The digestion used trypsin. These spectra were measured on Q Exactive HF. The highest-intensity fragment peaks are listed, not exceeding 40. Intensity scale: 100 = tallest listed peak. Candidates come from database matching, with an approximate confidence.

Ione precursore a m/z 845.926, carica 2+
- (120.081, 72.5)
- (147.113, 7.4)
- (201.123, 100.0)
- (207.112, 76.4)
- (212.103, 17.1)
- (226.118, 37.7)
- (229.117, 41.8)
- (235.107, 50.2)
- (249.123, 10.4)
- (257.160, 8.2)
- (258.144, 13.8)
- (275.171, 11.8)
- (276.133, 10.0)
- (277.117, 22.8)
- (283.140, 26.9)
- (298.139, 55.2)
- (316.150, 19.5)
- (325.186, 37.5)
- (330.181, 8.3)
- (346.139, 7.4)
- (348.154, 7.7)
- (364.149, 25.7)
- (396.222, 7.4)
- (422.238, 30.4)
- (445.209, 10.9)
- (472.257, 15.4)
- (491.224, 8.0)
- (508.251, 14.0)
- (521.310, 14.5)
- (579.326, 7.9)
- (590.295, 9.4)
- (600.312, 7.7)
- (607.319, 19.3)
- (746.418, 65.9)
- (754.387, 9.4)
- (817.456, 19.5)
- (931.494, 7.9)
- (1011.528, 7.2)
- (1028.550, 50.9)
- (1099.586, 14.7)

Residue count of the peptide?
15 residues.

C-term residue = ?
Lysine [K].

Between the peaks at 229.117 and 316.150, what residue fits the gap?
Delta = 87.033; match: serine (S) (residue mass 87.032).

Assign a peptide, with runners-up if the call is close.
  DISFEAPNAPQVFQK | almost certain

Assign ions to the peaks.
147.11: y1
275.17: y2
422.24: y3
521.31: y4
746.42: y6
817.46: y7
931.49: y8
1028.55: y9
1099.59: y10
229.12: b2
316.15: b3
257.16: y2-H2O
258.14: y2-NH3
1011.53: y9-NH3
298.14: b3-H2O
445.21: b4-H2O
201.12: a2
207.11: int. SF-CO
212.10: int. PN
226.12: int. PQ
235.11: int. SF
249.12: int. FE-CO
276.13: int. FQ
277.12: int. FE
283.14: int. APN
325.19: int. PQV
346.14: int. SFE-H2O
348.15: int. FEA
364.15: int. SFE
396.22: int. APQV
472.26: int. PQVF
508.25: int. PNAPQ
600.31: int. PQVFQ
607.32: int. PNAPQV
120.08: immonium F

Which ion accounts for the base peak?
m/z 201.123, ion a2, the first 2 residues (DI), charge 1+, minus CO.

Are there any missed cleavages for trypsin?
The peptide contains none.

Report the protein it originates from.
Protein-export protein SecB (secB, B4F139, Proteus mirabilis), residues 20 to 34.